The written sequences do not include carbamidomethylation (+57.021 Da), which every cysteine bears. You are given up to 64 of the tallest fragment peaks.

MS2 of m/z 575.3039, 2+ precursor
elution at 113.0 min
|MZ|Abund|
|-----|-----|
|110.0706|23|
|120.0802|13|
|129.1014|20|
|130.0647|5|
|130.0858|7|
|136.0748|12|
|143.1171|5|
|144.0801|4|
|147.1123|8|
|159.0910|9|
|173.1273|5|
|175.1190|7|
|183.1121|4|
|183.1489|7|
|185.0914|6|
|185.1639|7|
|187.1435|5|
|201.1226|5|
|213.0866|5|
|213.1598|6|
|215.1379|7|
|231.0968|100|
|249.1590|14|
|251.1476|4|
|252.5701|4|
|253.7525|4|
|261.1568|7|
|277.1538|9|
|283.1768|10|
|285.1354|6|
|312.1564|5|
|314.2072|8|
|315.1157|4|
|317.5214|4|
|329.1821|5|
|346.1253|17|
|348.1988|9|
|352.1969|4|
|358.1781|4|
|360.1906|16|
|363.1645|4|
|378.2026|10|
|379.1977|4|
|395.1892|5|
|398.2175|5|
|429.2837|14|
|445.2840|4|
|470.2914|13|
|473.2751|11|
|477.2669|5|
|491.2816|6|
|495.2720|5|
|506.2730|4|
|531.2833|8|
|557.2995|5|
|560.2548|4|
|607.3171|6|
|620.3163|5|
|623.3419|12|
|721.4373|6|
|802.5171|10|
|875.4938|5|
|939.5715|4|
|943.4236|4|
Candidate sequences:
1. LYTLVLTDPD (confidence 0.99)
Modified residues: none; Formula: C53H84N10O18; Share of listed intensity explained: 38%; Backbone bonds with an ion: 6 of 9; Protein: Phosphatidylethanolamine-binding protein 1 (PEBP1, P30086); Position in protein: 63-72; Organism: Homo sapiens; Termini: one end was not made by the enzyme; Residues whose order the peaks leave open: L1-Y2, L6-T7, P9-D10
Matched peaks:
| m/z | ion |
|---|---|
| 136.0748 | Y immonium |
| 213.0866 | y2-H2O |
| 231.0968 | y2 |
| 249.1590 | a2 |
| 277.1538 | b2 |
| 314.2072 | internal TLV |
| 346.1253 | y3 |
| 360.1906 | b3-H2O |
| 378.2026 | b3 |
| 473.2751 | b4-H2O |
| 477.2669 | internal YTLV |
| 491.2816 | b4 |
| 560.2548 | y5 |

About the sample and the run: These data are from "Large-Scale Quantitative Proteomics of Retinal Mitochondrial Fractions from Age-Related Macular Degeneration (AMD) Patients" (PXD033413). Organism of origin: Homo sapiens. Sample conditions: material: retinal pigment epithelium, organelle-enriched fraction; clinical group: early AMD (Minnesota Grading System stage 2). Proteins were proteolysed with trypsin. The mass spectrometer was Orbitrap Fusion Lumos.